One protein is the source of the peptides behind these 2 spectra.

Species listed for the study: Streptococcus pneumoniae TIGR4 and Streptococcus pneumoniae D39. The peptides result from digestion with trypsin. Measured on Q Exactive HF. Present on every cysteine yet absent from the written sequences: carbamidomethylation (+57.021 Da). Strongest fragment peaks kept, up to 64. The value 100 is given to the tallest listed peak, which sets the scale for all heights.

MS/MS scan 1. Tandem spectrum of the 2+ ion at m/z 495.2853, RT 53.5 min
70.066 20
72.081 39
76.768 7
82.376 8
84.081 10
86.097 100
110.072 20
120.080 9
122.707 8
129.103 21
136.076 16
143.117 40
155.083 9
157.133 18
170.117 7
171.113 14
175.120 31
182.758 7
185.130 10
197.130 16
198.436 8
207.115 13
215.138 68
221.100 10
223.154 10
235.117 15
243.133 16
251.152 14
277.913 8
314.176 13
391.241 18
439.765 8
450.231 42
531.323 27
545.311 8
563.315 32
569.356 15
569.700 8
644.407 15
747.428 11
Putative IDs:
1) EIALLTSSR (secure)
Assignments: immonium L/I 86.10, int IA-CO 157.13, y1 175.12, int IA 185.13, a2 215.14, b2 243.13, b3 314.18, y4 450.23, y5-H2O 545.31, y5 563.32, y7 747.43

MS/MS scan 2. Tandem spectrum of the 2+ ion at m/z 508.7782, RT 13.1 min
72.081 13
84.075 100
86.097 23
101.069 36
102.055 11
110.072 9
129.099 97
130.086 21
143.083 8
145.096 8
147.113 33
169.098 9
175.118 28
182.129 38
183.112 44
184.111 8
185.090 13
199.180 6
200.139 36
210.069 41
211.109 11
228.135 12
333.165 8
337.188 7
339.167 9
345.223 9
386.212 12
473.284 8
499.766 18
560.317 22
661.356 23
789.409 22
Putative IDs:
1) QVQTSQAVR (secure)
Assignments: immonium V 72.08, y1 175.12, a2 200.14, b2-NH3 211.11, b2 228.14, b3-NH3 339.17, y3 345.22, y7-H2O^2 386.21, y4 473.28, prec-H2O^2 499.77, y5 560.32, y6 661.36, y7 789.41

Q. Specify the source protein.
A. ATP-dependent helicase/nuclease subunit A (addA, Q04KF8, Streptococcus pneumoniae).

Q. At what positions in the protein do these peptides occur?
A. EIALLTSSR (579-587), QVQTSQAVR (1089-1097).

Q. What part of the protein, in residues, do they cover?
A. The sequence coverage is 18 of 1216 residues, equal to 1%.